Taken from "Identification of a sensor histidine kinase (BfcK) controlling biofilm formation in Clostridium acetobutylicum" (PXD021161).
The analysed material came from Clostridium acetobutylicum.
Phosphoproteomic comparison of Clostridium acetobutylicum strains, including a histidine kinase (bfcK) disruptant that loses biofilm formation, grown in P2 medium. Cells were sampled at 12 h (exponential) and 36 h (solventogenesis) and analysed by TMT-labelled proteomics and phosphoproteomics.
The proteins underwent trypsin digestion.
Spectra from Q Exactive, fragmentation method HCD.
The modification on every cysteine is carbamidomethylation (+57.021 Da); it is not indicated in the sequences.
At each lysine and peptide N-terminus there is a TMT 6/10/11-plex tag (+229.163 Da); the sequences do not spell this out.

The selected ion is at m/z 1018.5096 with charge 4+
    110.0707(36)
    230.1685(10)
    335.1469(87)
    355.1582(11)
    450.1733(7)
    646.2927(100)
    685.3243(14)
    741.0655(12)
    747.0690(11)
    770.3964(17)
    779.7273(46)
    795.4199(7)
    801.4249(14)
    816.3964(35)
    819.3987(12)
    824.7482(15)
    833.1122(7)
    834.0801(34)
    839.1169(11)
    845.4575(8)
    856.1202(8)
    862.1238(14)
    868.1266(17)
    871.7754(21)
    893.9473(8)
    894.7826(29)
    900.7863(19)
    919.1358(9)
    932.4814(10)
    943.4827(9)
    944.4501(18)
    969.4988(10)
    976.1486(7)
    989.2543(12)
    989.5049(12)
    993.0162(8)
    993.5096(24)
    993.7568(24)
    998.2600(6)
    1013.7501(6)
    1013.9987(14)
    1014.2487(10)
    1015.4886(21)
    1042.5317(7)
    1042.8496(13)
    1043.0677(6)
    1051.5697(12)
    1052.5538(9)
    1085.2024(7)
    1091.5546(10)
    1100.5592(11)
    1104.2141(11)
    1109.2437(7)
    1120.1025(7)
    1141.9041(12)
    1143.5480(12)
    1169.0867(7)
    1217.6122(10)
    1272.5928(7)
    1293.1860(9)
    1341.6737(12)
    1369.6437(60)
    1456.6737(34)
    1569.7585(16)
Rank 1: ASNESTITT[Phospho]TNKVVGSAHYLSPEQAQGIPVDCR via the M+2 peak 0.35; else ASNESTIT[Phospho]TTNKVVGSAHYLSPEQAQGIPVDCR via the M+2 peak 0.35; else ASNESTITTT[Phospho]NKVVGSAHYLSPEQAQGIPVDCR via the M+2 peak 0.25
Same sequence; the site is what is uncertain.
Fragment assignments, taking the likeliest candidate: H immonium 110.0707; cleaved tag 230.1685; y2 335.1469; int(PEQ) 355.1582; y3 450.1733; y5 646.2927; y12++ 685.3243; b18+++ 779.7273; y7 816.3964; b6 819.3987; b19+++ 834.0801; b20+++ 871.7754; b12++ 893.9473; b21+++ 900.7863; b7 932.4814; b13++ 943.4827; y8 944.4501; b23+++ 976.1486; b14++ 993.0162; parent-H3PO4++++ 993.5096; parent-H3PO4++++ 13C 993.7568; parent-NH3++++ 1013.7501; parent-NH3++++ 13C 1013.9987; parent-NH3++++ 13C2 1014.2487; y9 1015.4886; b17-H3PO4++ 1051.5697; b26+++ 1085.2024; b17-H2O++ 1091.5546; b17++ 1100.5592; b27+++ 1104.2141; b18-H3PO4++ 1120.1025; b28+++ 1141.9041; y10 1143.5480; b18++ 1169.0867; b10-H3PO4 1217.6122; y11 1272.5928; b21-H2O++ 1341.6737; y12 1369.6437; y13 1456.6737; y14 1569.7585